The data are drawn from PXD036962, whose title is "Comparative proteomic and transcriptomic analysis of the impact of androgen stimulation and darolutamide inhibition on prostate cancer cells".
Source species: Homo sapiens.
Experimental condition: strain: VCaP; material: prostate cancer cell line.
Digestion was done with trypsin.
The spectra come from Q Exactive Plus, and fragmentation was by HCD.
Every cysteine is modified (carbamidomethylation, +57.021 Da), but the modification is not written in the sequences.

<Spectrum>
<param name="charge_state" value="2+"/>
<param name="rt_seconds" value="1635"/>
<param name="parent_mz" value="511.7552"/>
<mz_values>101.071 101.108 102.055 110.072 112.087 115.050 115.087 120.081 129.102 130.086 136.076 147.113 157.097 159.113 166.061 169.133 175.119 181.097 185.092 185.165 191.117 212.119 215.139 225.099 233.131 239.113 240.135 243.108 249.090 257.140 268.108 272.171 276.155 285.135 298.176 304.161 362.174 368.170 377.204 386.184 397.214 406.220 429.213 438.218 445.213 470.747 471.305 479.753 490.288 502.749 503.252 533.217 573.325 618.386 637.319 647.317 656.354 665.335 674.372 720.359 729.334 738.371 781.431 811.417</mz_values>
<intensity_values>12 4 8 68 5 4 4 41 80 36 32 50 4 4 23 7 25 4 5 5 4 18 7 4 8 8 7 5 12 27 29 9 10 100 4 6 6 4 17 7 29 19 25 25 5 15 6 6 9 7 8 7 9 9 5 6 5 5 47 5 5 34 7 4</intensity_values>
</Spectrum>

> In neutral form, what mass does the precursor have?
Evaluating 2 × (m/z − 1.00728) gives 1021.496 Da.

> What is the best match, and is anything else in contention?
FHTM[Oxidation]ITEK, 0.99

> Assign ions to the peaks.
y1 (147.113), y2 (276.155), y3 (377.204), y4 (490.288), y5 (637.319), y6 (738.371), y7^2 (438.218), b2 (285.135), b3 (386.184), b4 (533.217), y1-18 (129.102), y1-17 (130.086), y5-64 (573.325), y6-64 (674.372), y6-18 (720.359), y7-64^2 (406.220), y7-18^2 (429.213), b3-18 (368.170), b6-18 (729.334), a2 (257.140), precursor-64^2 (479.753), precursor-18^2 (502.749), int(IT) (215.139), int(HT) (239.113), int(TM[Oxidation]) (249.090), int(TM[Oxidation]I) (362.174), K immonium (101.108), E immonium (102.055), H immonium (110.072), F immonium (120.081), precursor-18^2 iso1 (503.252)

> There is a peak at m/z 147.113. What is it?
m/z: 147.113 | Ion: y1 | Description: the last residue (K), charge 1+

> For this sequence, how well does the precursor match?
The calculated value is m/z 511.7524, and the resulting error is +5.5 ppm.

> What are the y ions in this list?
y1, y2, y3, y4, y5, y6 and y7.

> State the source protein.
52 kDa repressor of the inhibitor of the protein kinase (THAP12, O43422), residues 310 to 317.